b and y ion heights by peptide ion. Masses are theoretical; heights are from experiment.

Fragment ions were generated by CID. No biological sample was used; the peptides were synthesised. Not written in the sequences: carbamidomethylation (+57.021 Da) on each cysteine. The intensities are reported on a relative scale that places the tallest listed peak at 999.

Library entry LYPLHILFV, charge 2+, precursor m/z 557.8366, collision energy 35
265.155 160 (y2)
277.155 300 (b2)
378.239 20 (y3)
419.763 430 (y7 2+)
491.323 20 (y4)
499.297 340 (b8 2+)
501.295 30 (y8 2+)
624.350 30 (b5)
628.382 10 (y5)
737.434 40 (b6)
838.519 999 (y7)
850.519 250 (b7)
997.587 90 (b8)

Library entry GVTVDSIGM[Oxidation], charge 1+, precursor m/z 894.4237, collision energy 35
336.159 62 (y3)
357.213 78 (b4)
423.191 406 (y4)
472.240 125 (b5)
538.218 312 (y5)
559.272 125 (b6)
637.286 343 (y6)
672.356 999 (b7)
729.378 421 (b8)
738.334 328 (y7)

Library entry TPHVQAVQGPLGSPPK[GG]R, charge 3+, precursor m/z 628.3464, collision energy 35
257.658 15 (y3 2+)
306.185 261 (y4 2+)
349.701 61 (y5 2+)
367.203 15 (b7 2+)
378.212 31 (y6 2+)
417.257 15 (y2)
431.233 15 (b8 2+)
435.235 31 (b4)
459.743 61 (b9 2+)
483.280 369 (y8 2+)
508.270 154 (b10 2+)
511.791 323 (y9 2+)
514.310 138 (y3)
564.812 200 (b11 2+)
575.820 138 (y10 2+)
593.322 200 (b12 2+)
611.362 999 (y4)
634.331 15 (b6)
636.838 46 (b13 2+)
660.873 31 (y12 2+)
685.365 31 (b14 2+)
698.394 354 (y5)
724.902 61 (y13 2+)
733.399 123 (b7)
755.416 599 (y6)
774.436 31 (y14 2+)
842.966 46 (y15 2+)
854.960 61 (b16 2+)
861.458 215 (b8)
868.500 61 (y7)
891.492 15 (y16 2+)
918.479 215 (b9)
965.553 61 (y8)
1022.574 61 (y9)
1128.616 46 (b11)
1185.637 15 (b12)
1272.670 31 (b13)

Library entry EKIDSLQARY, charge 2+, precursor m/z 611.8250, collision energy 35
182.081 20 (y1)
258.145 30 (b2)
338.182 50 (y2)
371.229 110 (b3)
409.219 120 (y3)
483.256 10 (y8 2+)
486.256 80 (b4)
521.288 999 (b9 2+)
537.278 180 (y4)
547.304 80 (y9 2+)
650.362 100 (y5)
686.372 10 (b6)
737.394 220 (y6)
814.430 20 (b7)
852.421 310 (y7)
885.468 10 (b8)
965.505 280 (y8)
1041.569 40 (b9)

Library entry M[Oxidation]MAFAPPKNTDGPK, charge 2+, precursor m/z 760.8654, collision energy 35
279.083 73 (b2)
301.187 127 (y3)
350.120 145 (b3)
477.256 36 (y9 2+)
497.189 73 (b4)
517.262 18 (y5)
568.226 109 (b5)
586.309 36 (y11 2+)
621.828 54 (y12 2+)
631.305 36 (y6)
687.348 18 (y13 2+)
856.452 54 (y8)
953.505 999 (y9)
1024.542 236 (y10)
1171.611 145 (y11)
1220.544 164 (b11)
1242.648 54 (y12)

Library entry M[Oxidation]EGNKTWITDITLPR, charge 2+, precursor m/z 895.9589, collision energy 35
272.172 130 (y2)
277.085 20 (b2)
334.107 20 (b3)
385.256 90 (y3)
432.189 10 (b7 2+)
448.150 110 (b4)
486.303 210 (y4)
576.245 100 (b5)
596.769 20 (b10 2+)
599.388 999 (y5)
672.388 100 (y11 2+)
677.292 170 (b6)
703.835 20 (b12 2+)
714.414 180 (y6)
729.409 30 (y12 2+)
757.920 210 (y13 2+)
808.903 20 (b14 2+)
815.462 669 (y7)
822.441 90 (y14 2+)
928.546 509 (y8)
976.456 160 (b8)
1077.503 50 (b9)
1114.625 809 (y9)
1192.530 450 (b10)
1215.673 899 (y10)
1305.614 60 (b11)
1343.768 150 (y11)
1406.662 60 (b12)
1457.811 60 (y12)
1514.833 40 (y13)
1519.746 170 (b13)

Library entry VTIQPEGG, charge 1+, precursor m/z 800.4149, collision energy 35
262.103 30 (y3)
314.207 10 (b3)
359.156 999 (y4)
442.266 240 (b4)
487.215 110 (y5)
539.319 20 (b5)
600.299 90 (y6)
668.361 60 (b6)
701.346 50 (y7)
725.383 50 (b7)

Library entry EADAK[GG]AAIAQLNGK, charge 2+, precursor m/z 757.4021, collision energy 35
316.114 50 (b3)
318.177 170 (y3)
372.224 40 (y7 2+)
386.185 70 (b7 2+)
387.151 100 (b4)
407.743 50 (y8 2+)
431.261 220 (y4)
443.261 70 (y9 2+)
478.246 40 (b9 2+)
542.275 190 (b10 2+)
559.320 360 (y5)
564.330 210 (y10 2+)
599.849 380 (y11 2+)
629.289 300 (b5)
630.357 989 (y6)
655.839 220 (b12 2+)
657.362 430 (y12 2+)
684.349 390 (b13 2+)
692.881 350 (y13 2+)
700.326 999 (b6)
743.441 509 (y7)
771.363 120 (b7)
814.478 559 (y8)
884.447 410 (b8)
885.515 949 (y9)
955.484 210 (b9)
1083.543 170 (b10)
1127.653 150 (y10)
1196.627 80 (b11)
1198.690 80 (y11)
1310.670 40 (b12)
1367.691 90 (b13)
1384.754 160 (y13)

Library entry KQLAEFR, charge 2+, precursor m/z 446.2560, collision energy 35
175.119 30 (y1)
257.161 50 (b2)
261.637 20 (y4 2+)
322.187 759 (y2)
370.245 50 (b3)
382.208 30 (y6 2+)
451.230 40 (y3)
522.267 230 (y4)
570.325 360 (b5)
635.351 679 (y5)
717.393 30 (b6)
763.410 999 (y6)

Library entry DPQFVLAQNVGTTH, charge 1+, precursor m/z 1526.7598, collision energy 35
587.282 30 (b5)
628.305 50 (y6)
700.366 40 (b6)
756.363 30 (y7)
771.404 70 (b7)
827.401 80 (y8)
899.462 50 (b8)
940.485 80 (y9)
1013.505 50 (b9)
1039.553 30 (y10)
1112.573 180 (b10)
1169.595 40 (b11)
1186.621 80 (y11)
1270.643 40 (b12)
1314.680 70 (y12)
1371.690 50 (b13)
1411.733 999 (y13)